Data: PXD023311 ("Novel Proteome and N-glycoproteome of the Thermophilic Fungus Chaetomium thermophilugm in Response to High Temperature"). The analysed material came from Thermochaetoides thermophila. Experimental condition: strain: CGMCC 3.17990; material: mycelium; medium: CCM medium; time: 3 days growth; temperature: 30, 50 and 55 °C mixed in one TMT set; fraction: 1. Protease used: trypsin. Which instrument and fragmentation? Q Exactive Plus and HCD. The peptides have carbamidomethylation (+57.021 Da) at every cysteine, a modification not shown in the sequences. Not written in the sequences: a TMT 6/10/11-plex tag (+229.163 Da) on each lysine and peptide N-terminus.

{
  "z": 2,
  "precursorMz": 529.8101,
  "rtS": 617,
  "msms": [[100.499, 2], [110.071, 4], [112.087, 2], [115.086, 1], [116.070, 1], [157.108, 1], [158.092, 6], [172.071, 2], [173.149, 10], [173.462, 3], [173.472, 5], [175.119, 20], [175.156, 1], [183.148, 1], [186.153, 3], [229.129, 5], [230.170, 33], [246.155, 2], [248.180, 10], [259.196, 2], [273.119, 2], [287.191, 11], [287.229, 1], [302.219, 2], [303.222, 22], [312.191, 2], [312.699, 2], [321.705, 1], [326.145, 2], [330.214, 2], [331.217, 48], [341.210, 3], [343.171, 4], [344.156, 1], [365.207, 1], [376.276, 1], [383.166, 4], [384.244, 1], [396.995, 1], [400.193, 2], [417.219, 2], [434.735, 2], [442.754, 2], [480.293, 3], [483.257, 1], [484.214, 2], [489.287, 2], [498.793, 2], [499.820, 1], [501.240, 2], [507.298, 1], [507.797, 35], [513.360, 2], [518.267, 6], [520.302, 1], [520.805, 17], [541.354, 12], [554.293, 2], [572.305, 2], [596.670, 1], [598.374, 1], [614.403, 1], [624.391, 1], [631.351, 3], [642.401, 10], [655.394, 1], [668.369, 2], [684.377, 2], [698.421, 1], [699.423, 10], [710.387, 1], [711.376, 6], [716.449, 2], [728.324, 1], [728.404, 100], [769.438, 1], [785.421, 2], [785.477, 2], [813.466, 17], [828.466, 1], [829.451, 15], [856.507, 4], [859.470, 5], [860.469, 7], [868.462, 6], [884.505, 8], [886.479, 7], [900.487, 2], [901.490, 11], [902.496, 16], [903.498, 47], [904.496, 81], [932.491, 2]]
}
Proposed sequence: TPLTGNAR - almost certain
Mass error: -2.5 ppm
Bond coverage: 7 of 7
Species: Chaetomium thermophilum
Order not fixed by the main ion series: none
Fragment annotation: 112.087 = immonium R-NH3, 157.108 = y1-H2O+, 158.092 = y1-NH3+, 172.071 = GN internal, 175.119 = y1+, 229.129 = y2-NH3+, 230.170 = intact tag, 246.155 = y2+, 273.119 = TGN internal, 303.222 = a1+, 312.191 = PLT internal, 331.217 = b1+, 343.171 = y3-NH3+, 344.156 = TGNA internal, 400.193 = y4-NH3+, 417.219 = y4+, 483.257 = PLTGN internal, 501.240 = y5-NH3+, 513.360 = a3+, 518.267 = y5+, 520.805 = precursor-H2O++, 541.354 = b3+, 554.293 = PLTGNA internal, 614.403 = a4+, 624.391 = b4-H2O+, 631.351 = y6+, 642.401 = b4+, 699.423 = b5+, 710.387 = y7-H2O+, 711.376 = y7-NH3+, 728.404 = y7+, 813.466 = b6+, 856.507 = a7+, 884.505 = b7+